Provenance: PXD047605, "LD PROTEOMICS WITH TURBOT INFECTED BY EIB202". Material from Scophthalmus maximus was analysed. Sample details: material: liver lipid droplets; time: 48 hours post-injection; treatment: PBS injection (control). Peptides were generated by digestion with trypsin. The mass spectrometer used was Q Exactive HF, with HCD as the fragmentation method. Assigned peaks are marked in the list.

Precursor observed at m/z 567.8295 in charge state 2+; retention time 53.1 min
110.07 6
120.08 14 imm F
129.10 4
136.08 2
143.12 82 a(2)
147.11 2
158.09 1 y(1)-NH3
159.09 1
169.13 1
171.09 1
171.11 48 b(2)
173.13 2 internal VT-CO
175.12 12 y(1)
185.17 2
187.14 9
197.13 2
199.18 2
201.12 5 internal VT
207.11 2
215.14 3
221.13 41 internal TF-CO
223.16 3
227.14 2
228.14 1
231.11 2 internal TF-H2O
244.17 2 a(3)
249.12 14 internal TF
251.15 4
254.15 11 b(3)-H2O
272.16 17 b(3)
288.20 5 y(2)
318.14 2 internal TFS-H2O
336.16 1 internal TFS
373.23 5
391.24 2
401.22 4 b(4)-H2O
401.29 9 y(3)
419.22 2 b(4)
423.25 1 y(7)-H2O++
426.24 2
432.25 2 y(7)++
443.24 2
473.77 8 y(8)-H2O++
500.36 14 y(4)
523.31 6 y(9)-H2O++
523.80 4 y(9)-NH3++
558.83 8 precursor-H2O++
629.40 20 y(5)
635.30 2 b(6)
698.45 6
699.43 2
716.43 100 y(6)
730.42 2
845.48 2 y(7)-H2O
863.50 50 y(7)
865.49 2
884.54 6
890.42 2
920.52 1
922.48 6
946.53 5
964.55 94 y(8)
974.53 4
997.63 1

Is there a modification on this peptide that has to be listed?
No modifications to list.

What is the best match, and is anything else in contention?
AVTFSEVLLR, probability 0.99

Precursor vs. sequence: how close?
Theoretical m/z = 567.8295, thus error = 0.0 ppm.

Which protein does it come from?
NADH dehydrogenase [ubiquinone] 1 beta subcomplex subunit 3 (ndufb3, A0A8D3EG87), residues 56 to 65; it is shared, with other genes numbering 1.

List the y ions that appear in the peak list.
y1, y2, y3, y4, y5, y6, y7 and y8.